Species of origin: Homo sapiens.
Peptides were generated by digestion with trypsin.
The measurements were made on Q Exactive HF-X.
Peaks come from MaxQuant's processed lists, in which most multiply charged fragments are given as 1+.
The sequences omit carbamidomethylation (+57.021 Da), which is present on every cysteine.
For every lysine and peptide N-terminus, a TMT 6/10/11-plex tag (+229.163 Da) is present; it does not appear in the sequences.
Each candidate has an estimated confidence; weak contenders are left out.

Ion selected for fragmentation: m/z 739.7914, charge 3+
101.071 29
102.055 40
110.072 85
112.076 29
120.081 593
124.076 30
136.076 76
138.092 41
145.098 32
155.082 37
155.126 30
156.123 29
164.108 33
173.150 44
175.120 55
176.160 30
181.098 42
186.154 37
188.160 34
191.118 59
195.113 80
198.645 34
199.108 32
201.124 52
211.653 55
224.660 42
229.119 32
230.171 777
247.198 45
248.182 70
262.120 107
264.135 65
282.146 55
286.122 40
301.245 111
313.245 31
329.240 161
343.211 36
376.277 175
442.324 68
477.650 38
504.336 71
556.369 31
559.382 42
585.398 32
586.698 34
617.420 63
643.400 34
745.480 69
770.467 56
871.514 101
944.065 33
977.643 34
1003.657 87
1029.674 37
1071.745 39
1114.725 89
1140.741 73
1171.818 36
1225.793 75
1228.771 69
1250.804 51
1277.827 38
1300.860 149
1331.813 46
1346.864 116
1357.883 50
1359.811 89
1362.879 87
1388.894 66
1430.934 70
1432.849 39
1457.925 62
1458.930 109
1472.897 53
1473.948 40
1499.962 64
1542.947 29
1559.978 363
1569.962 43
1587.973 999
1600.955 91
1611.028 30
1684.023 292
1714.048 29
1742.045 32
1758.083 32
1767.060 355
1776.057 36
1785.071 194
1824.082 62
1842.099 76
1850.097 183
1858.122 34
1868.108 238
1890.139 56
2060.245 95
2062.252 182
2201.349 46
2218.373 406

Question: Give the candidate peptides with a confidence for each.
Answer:
1. VLNSLDKMIQLQK | 99%

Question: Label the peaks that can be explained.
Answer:
  376.277 y1
  504.336 y2
  617.420 y3
  745.480 y4
  1346.864 y7
  1776.057 y11
  329.240 b1
  442.324 b2
  556.369 b3
  643.400 b4
  871.514 b6
  1228.771 b7
  1359.811 b8
  1472.897 b9
  1600.955 b10
  1714.048 b11
  1842.099 b12
  1824.082 b12-H2O
  301.245 a1
  1331.813 a8
  101.071 Imm-Q
  230.171 whole tag

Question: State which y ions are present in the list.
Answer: y1, y2, y3, y4, y7 and y11.

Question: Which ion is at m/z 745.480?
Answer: Identity of m/z 745.480: y4 - the last 4 residues (QLQK), charge 1+.

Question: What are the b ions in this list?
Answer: b1, b2, b3, b4, b6, b7, b8, b9, b10, b11 and b12.